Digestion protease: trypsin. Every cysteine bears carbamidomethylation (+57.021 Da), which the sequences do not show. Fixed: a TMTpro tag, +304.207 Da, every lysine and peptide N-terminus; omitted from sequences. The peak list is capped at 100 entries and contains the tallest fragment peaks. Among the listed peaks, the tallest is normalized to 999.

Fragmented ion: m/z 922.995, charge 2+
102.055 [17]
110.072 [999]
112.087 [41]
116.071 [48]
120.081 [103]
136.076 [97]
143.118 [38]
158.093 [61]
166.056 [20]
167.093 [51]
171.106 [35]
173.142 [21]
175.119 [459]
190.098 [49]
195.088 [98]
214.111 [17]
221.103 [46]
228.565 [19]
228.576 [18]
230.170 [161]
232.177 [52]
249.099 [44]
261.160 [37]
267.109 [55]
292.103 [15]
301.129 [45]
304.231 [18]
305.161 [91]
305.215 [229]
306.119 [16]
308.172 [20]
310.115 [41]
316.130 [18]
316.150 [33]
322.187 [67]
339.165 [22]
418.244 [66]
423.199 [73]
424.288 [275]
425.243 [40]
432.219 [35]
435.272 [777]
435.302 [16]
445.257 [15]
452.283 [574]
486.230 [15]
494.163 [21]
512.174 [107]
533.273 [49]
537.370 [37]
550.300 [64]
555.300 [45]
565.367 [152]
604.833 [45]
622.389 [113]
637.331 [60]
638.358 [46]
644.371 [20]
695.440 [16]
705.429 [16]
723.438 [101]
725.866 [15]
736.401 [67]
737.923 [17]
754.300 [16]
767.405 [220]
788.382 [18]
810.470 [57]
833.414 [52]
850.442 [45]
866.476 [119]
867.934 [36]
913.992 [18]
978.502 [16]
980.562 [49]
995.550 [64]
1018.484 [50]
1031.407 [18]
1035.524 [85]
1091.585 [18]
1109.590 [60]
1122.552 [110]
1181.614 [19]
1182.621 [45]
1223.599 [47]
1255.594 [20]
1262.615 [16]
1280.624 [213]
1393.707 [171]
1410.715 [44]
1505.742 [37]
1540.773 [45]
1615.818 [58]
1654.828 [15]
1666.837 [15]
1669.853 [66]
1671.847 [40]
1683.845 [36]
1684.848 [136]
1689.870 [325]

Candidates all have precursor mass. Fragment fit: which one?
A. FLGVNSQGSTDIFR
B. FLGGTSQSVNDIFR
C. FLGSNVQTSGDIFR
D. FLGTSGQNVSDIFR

Choice D, FLGTSGQNVSDIFR. Counting the matched b and y ions gives 11 for A, 15 for B, 11 for C and 21 for D.

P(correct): 99%
What each peak is:
y3 435.272
b1 452.283
y1 175.119
a1 424.288
tag ion 305.215
y12 1280.624
y13 1393.707
b2 565.367
b3 622.389
y10 1122.552
imm(F) 120.081
b4 723.438
y2-NH3 305.161
y9 1035.524
y2 322.187
y6 736.401
y3-NH3 418.244
y4 550.300
b7 995.550
y1-NH3 158.093
y5 637.331
b8 1109.590
b5 810.470
y7-NH3 833.414
y4-NH3 533.273
y11 1223.599
y7 850.442
b11 1410.715
imm(R-NH3) 112.087
internal IF 261.160
a2 537.370
internal SDI 316.150
prec-H2O++ 913.992
b8-H2O 1091.585
y8 978.502
b4-H2O 705.429
y12-H2O 1262.615
a4 695.440